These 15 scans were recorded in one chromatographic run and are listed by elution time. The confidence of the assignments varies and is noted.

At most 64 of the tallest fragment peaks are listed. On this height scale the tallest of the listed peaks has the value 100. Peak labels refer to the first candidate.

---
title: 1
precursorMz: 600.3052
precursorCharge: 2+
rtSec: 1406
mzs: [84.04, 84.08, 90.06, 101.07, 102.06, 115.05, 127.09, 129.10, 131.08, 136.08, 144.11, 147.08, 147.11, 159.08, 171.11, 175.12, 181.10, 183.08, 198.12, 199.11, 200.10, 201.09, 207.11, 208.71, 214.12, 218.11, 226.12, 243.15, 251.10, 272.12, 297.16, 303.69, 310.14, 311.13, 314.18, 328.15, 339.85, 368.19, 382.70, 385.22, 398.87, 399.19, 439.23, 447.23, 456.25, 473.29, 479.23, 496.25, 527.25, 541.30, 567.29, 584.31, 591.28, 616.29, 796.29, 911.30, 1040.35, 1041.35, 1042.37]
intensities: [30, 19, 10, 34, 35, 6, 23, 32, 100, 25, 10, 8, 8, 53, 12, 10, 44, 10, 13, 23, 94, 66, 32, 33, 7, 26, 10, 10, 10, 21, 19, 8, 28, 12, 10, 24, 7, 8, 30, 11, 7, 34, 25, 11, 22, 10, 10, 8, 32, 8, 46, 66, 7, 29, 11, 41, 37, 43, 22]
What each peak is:
84.04: Imm-E-18
90.06: y1
101.07: Imm-Q
102.06: Imm-E
144.11: a1
200.10: y2-18
201.09: y2-17
214.12: internal-AAA
218.11: y2
226.12: b2-17
243.15: b2
272.12: y3-17
297.16: b3-17
310.14: internal-PTE-18
314.18: b3
328.15: internal-PTE
368.19: b4-17
382.70: b8-18^2
385.22: b4
399.19: internal-PTEA
439.23: b5-17
447.23: b9-18^2
456.25: b5
527.25: internal-PTEAQ
567.29: b6-17
584.31: b6
616.29: y6
Proposed peptide: K[Carbamyl]AAAAQPTEAQA - 0.60; or [Carbamyl]-KAAAAQPTEAQA - 0.30
The site of the modification is ambiguous.

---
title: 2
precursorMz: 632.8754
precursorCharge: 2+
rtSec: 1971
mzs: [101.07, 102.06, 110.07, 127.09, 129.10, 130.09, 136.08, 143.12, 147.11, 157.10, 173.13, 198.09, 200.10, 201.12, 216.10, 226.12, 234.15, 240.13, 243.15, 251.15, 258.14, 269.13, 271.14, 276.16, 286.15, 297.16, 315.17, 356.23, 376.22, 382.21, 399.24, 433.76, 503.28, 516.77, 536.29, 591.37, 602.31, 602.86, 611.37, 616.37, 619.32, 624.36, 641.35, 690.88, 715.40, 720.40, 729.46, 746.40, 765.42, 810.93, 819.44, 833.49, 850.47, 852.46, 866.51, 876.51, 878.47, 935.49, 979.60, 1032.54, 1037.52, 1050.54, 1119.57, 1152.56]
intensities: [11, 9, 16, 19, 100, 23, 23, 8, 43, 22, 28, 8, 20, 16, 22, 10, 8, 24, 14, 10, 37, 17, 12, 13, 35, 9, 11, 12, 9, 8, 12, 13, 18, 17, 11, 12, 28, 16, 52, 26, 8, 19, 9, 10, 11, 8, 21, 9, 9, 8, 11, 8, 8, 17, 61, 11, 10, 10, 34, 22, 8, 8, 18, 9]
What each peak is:
102.06: Imm-E
110.07: Imm-H
129.10: y1-18
130.09: y1-17
147.11: y1
258.14: y2-18
269.13: b2-17
276.16: y2
286.15: b2
356.23: y6-18^2
382.21: b3-17
399.24: b3
433.76: y7^2
503.28: y4
536.29: b4
616.37: y5
624.36: parent-17^2
729.46: y6
866.51: y7
876.51: b7
979.60: y8
Proposed peptide: NK[Carbamyl]IHIINLEK - 0.55; or [Carbamyl]-NKIHIINLEK - 0.35
The site of the modification is ambiguous.

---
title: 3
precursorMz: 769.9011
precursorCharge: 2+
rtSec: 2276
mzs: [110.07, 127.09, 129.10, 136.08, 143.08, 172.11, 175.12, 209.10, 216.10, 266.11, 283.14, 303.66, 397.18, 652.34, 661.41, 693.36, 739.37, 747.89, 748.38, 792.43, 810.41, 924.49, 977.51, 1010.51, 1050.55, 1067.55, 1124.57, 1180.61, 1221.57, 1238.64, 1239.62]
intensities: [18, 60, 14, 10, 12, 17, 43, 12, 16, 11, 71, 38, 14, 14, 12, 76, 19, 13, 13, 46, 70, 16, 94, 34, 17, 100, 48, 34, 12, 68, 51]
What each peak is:
143.08: b2
175.12: y1
216.10: internal-ASG
652.34: y6
739.37: y7
810.41: y8
1010.51: y10
1067.55: y11
1180.61: y12
Proposed peptide: AASQIGSIASGTFTAR via the M+1 peak - 0.45; or AASQLGSIASGTFTAR via the M+1 peak - 0.45; or AASQ[Deamidated]IGSIASGTFTAR - 0.05

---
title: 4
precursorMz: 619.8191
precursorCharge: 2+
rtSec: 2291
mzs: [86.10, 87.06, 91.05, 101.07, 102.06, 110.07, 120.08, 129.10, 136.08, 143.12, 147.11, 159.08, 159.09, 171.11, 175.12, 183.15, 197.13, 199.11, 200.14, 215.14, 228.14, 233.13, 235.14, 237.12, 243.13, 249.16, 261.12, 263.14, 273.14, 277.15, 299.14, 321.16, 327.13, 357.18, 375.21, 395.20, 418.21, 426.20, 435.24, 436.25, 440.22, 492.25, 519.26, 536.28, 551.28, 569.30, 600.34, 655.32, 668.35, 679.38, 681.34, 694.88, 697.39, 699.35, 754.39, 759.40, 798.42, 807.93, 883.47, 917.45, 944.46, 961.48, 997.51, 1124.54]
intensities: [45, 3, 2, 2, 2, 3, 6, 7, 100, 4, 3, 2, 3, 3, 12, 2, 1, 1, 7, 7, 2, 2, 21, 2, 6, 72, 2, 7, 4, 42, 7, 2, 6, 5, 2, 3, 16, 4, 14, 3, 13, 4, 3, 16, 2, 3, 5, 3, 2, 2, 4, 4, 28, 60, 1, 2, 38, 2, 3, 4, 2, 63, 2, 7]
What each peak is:
86.10: Imm-L/I
136.08: Imm-Y
171.11: internal-TP-28
175.12: y1
199.11: internal-TP
233.13: internal-PY-28
235.14: internal-YV-28
249.16: a2
261.12: internal-PY
263.14: internal-YV
277.15: b2
299.14: internal-YY-28
321.16: y2-17
327.13: internal-YY
418.21: y3-17
426.20: internal-YYV
435.24: y3
440.22: b3
519.26: y4-17
536.28: y4
681.34: y5-18
699.35: y5
798.42: y6
944.46: y7-17
961.48: y7
1124.54: y8
Proposed peptide: LYYVYTPYR via the M+1 peak - 0.99
Bond coverage: 7 of 8
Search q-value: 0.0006
Residues the ladder does not order: P7-Y8

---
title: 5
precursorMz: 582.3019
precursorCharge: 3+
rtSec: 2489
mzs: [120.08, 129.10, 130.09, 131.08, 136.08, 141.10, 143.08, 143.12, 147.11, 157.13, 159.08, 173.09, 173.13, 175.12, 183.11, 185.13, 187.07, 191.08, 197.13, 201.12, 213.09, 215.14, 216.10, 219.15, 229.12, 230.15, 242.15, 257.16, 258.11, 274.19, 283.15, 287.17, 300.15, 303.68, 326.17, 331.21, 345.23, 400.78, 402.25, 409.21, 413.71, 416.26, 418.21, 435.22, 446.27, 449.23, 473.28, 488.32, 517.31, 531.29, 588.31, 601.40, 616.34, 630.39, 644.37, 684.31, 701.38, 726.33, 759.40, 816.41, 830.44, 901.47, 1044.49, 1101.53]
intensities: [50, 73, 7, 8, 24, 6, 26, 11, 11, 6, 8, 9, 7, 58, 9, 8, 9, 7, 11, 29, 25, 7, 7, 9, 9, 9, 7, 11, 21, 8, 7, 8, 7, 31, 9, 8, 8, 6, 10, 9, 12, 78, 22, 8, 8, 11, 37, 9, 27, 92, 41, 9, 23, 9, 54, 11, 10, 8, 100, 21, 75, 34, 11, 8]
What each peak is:
131.08: a1
143.08: internal-AA
159.08: b1
173.09: internal-TA
175.12: y1
187.07: internal-AD
197.13: internal-LT-18
201.12: internal-DL-28
213.09: internal-PD
215.14: internal-LT
229.12: internal-DL
242.15: internal-AAV
257.16: y2-17
258.11: internal-AAD
274.19: y2
287.17: b2
300.15: internal-ADL
345.23: y3
413.71: b7-18^2
416.26: y4
418.21: b3
449.23: b8-18^2
531.29: y5
644.37: y6
759.40: y7
830.44: y8
901.47: y9
1101.53: b10
Proposed peptide: [Carbamidomethyl]-TKMPDLTAADLDAAVR - 0.80

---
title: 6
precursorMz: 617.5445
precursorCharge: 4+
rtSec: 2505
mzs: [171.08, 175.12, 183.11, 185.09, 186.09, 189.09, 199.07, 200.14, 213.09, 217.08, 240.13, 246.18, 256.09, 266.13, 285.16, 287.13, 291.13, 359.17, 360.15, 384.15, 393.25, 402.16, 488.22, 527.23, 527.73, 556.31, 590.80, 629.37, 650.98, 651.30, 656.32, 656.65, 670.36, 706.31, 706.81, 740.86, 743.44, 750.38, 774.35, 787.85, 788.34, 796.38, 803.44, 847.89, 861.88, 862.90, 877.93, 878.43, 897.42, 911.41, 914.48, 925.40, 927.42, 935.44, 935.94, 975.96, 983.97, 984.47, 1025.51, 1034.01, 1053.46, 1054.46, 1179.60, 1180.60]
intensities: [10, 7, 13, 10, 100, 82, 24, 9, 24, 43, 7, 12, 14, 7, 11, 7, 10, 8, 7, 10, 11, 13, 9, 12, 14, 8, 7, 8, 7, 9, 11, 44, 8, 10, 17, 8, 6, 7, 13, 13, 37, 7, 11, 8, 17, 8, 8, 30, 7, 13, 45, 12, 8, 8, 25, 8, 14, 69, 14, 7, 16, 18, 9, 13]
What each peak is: none made
Proposed peptide: no reliable match

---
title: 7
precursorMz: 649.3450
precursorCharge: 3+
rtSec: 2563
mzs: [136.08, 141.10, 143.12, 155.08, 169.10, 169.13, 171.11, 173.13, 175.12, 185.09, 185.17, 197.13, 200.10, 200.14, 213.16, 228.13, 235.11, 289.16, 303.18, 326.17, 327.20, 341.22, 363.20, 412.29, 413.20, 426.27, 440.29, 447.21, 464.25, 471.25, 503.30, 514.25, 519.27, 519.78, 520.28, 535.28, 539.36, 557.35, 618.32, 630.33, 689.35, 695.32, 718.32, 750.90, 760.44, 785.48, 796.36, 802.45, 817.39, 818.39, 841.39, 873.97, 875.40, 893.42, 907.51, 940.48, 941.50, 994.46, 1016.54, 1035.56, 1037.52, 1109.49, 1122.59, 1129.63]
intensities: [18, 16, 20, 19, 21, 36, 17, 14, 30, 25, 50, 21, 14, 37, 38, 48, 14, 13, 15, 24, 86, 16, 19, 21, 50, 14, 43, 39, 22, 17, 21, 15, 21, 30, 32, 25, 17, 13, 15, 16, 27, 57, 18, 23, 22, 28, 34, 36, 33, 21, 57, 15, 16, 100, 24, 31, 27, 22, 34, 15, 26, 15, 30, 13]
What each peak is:
175.12: y1
185.17: a2
213.16: b2
327.20: b3
341.22: internal-LNI
363.20: y3
412.29: a4
413.20: internal-PSLD
440.29: b4
447.21: y8^2
464.25: y4
514.25: internal-PSLDT
535.28: y5
539.36: b5
695.32: y6
796.36: y7
875.40: y8-18
893.42: y8
994.46: y9
1109.49: y10
Proposed peptide: VLNIVPSLDTPTC[Carbamidomethyl]ATSTR via the M+1 peak - 0.99
Bond coverage: 13 of 17
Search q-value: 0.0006
Residues the ladder does not order: V1-L2, P6-L8, S16-T17

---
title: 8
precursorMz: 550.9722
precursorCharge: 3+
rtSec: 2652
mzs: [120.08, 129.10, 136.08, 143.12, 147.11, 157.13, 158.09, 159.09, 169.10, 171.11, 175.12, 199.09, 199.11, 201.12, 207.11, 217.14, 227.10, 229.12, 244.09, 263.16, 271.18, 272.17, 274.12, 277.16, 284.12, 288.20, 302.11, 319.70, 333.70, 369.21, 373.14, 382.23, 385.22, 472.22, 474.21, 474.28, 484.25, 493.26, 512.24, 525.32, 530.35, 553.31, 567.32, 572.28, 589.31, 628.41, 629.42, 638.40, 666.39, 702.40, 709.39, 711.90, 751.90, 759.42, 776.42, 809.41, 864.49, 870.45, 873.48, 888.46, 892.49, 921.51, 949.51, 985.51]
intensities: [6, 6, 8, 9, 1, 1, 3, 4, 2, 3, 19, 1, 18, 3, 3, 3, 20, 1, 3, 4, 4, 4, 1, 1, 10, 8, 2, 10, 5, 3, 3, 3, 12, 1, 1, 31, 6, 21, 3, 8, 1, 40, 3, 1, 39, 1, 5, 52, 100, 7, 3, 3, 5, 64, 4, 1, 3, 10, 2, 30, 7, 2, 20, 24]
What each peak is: none made
Proposed peptide: no reliable match

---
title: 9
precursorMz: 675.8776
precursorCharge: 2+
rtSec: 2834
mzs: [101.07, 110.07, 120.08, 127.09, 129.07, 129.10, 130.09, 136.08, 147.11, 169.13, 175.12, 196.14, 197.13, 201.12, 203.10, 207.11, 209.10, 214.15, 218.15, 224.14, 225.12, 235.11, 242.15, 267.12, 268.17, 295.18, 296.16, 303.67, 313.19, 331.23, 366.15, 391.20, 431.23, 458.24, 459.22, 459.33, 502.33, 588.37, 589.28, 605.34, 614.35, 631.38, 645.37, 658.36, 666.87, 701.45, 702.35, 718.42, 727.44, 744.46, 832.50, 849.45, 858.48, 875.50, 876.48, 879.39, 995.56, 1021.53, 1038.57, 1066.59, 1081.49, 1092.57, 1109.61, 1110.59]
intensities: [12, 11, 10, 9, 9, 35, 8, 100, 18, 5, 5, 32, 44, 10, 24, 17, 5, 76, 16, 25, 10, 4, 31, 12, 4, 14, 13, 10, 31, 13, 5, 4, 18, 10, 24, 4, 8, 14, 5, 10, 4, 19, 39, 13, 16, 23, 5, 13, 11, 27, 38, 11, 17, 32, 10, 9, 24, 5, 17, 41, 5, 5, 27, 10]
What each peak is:
101.07: a1
129.10: y1-18
130.09: y1-17
136.08: Imm-Y
147.11: y1
201.12: y2-17
207.11: internal-AY-28
214.15: a2
218.15: y2
224.14: b2-18
225.12: b2-17
235.11: internal-AY
242.15: b2
295.18: b3-18
296.16: b3-17
313.19: b3
331.23: y3
366.15: internal-AYM
458.24: b4-18
459.22: b4-17
502.33: y4
589.28: b5-18
614.35: y5-17
631.38: y5
666.87: parent-18^2
702.35: b6-18
727.44: y6-17
744.46: y6
858.48: y7-17
875.50: y7
1021.53: y8-17
1038.57: y8
1092.57: y9-17
1109.61: y9
Proposed peptide: QLAYMIEK[Carbamyl]LAK - 0.90
Bond coverage: 9 of 10
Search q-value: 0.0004
Residues the ladder does not order: Q1-L2

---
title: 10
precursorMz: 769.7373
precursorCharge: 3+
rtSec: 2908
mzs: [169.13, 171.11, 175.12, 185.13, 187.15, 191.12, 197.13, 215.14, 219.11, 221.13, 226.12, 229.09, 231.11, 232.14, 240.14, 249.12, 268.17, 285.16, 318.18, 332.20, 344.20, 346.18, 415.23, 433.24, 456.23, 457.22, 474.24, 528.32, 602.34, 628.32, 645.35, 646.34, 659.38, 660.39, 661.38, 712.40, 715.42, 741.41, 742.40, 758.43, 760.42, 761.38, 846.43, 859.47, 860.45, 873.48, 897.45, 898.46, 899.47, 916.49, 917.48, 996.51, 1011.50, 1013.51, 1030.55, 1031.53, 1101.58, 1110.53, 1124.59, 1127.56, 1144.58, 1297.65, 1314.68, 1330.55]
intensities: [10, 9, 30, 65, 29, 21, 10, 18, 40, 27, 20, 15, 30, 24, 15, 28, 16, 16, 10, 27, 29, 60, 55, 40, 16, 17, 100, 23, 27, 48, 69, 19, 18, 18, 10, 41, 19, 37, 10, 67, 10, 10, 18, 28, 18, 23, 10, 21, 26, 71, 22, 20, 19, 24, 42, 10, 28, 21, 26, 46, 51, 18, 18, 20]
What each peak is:
171.11: internal-GI
175.12: y1
185.13: b2
187.15: internal-TL-28
197.13: internal-TL-18
215.14: internal-TL
221.13: internal-FT-28
229.09: internal-NN
231.11: internal-FT-18
232.14: y2
249.12: internal-FT
285.16: internal-GIN
318.18: internal-FGI
332.20: b3
346.18: y3
415.23: b4-18
433.24: b4
457.22: y4-17
474.24: y4
528.32: b5-18
628.32: y5-17
645.35: y5
741.41: y6-17
758.43: y6
846.43: b8
859.47: y7
899.47: y8-17
916.49: y8
917.48: b17^2
1013.51: y9-17
1030.55: y9
1127.56: y10-17
1144.58: y10
1297.65: y12-17
1314.68: y12
Proposed peptide: AIFTLENGFGINNGTLK[Carbamyl]QNGR - 0.90
Bond coverage: 15 of 20
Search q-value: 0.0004
Residues the ladder does not order: A1-I2, L5-G8, G10-I11

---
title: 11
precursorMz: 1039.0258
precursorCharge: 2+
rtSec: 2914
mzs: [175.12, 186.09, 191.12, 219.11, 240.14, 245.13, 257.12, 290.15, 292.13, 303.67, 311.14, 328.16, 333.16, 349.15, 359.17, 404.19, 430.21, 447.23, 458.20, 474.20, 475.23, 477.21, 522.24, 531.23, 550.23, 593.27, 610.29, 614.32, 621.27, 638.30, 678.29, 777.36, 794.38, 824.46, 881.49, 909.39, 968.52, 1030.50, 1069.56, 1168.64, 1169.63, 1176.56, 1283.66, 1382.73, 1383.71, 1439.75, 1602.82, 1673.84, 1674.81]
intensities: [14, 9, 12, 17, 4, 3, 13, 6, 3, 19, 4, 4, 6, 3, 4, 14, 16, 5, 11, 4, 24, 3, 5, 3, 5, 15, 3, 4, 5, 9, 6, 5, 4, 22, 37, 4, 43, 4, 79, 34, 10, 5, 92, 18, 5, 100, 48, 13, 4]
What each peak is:
175.12: y1
186.09: internal-AN
191.12: a2
219.11: b2
257.12: internal-ANA
290.15: b3
292.13: internal-AYG
333.16: internal-FAN
349.15: internal-NAY
404.19: b4
447.23: a5
458.20: b5-17
475.23: b5
614.32: y6
621.27: b6-17
638.30: b6
678.29: b7-17
777.36: b8-17
794.38: b8
824.46: y8
881.49: y9
968.52: y10
1030.50: parent-17^2
1069.56: y11
1168.64: y12
1283.66: y13
1382.73: y14
1439.75: y15
1602.82: y16
1673.84: y17
Proposed peptide: AFANAYGVDVTSGPLN[Ammonia-loss]GLTAR - 0.70

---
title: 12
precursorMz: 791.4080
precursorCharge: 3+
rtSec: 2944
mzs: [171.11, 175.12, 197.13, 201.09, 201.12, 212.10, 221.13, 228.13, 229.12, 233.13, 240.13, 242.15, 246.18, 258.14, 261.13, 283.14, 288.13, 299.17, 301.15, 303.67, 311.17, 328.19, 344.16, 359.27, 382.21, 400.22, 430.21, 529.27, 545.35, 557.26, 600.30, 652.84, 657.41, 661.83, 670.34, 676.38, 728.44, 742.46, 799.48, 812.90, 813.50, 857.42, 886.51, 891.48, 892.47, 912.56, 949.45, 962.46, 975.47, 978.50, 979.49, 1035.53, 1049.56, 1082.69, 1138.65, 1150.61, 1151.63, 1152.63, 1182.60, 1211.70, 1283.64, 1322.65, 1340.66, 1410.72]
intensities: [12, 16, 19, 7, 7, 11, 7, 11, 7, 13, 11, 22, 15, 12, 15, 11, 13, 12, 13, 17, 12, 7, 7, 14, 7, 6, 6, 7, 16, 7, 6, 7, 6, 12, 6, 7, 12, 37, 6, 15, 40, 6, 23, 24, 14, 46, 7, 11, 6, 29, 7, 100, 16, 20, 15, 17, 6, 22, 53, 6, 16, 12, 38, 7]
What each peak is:
175.12: y1
283.14: b2-18
301.15: b2
600.30: b5
657.41: y5
728.44: y6
799.48: y7
886.51: y8
962.46: b8
1035.53: b18^2
1150.61: y10
1410.72: y12
Proposed peptide: K[Carbamyl]EALDFSQPYTYSAAQLIQR - 0.85
Bond coverage: 10 of 19
Protein: Cysteine ABC transporter substrate-binding protein (VL15_35095, A0A0J5WBZ0)
Residues the ladder does not order: K1-E2, A3-D5, F6-Q8, P9-Y10, T11-Y12, Q16-I18

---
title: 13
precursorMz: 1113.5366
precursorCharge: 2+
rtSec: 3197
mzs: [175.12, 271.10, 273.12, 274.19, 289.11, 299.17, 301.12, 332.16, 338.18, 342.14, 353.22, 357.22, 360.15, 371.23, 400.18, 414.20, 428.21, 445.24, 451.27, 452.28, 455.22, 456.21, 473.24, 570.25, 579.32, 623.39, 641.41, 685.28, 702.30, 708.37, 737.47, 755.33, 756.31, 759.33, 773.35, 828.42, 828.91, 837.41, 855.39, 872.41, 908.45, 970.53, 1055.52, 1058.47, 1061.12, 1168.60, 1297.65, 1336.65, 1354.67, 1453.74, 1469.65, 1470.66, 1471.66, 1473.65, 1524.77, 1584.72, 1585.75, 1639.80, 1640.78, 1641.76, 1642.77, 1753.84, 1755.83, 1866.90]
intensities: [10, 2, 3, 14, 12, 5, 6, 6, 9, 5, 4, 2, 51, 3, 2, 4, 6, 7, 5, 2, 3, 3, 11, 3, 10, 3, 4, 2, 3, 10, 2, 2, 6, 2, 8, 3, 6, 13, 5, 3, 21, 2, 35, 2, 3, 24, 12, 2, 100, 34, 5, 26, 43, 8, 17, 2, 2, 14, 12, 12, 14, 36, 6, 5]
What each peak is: none made
Proposed peptide: no peptide assigned

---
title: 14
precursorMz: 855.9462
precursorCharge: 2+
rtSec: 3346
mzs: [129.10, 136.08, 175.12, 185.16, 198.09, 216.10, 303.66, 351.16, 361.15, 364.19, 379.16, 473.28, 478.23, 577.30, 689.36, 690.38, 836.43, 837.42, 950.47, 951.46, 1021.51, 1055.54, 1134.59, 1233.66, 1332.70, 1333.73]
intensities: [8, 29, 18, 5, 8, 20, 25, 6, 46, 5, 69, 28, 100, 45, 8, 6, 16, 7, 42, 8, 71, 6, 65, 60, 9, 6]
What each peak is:
136.08: Imm-Y
175.12: y1
198.09: b2-18
216.10: b2
351.16: a3
361.15: b3-18
364.19: internal-TYV
379.16: b3
473.28: y4
478.23: b4
577.30: b5
689.36: y6
690.38: b6
836.43: y7
950.47: y8
1021.51: y9
1134.59: y10
1233.66: y11
Proposed peptide: [Carbamyl]-ATYVVLANFTDQGIR - 0.90
Bond coverage: 10 of 14
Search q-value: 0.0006
Residues the ladder does not order: A1-T2, T10-D11, Q12-I14

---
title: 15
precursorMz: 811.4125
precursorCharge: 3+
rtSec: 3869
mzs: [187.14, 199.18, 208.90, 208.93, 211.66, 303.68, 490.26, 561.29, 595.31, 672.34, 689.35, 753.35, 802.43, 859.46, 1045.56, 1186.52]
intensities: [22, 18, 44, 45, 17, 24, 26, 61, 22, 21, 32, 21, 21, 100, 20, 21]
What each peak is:
490.26: y5
561.29: y6
672.34: y7-17
689.35: y7
802.43: y8
859.46: y9
1045.56: y11
1186.52: b12
Proposed peptide: VGGSTVGYYNTSSLSVGLQAGAQSK via the M+1 peak - 0.85
Bond coverage: 7 of 24
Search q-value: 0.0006
Residues the ladder does not order: V1-S12, S13-L14, S15-V16, G21-K25

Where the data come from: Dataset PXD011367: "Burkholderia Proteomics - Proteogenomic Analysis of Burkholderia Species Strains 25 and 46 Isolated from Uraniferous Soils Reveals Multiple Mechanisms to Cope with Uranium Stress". The sample was obtained from Burkholderia sp. H5.7(2011). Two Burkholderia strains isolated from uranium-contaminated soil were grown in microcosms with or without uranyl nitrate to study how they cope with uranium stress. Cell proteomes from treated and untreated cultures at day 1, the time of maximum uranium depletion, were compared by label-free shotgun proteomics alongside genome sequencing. Sample details: strain: SRS-46; genome: SAMN08567954; material: cells; treatment: untreated (no uranium); dose: 0 µM uranium; time: 1 day; medium: 4 M medium with 0.04% yeast extract. Protease for the digest: trypsin. The measurements were made on Q Exactive.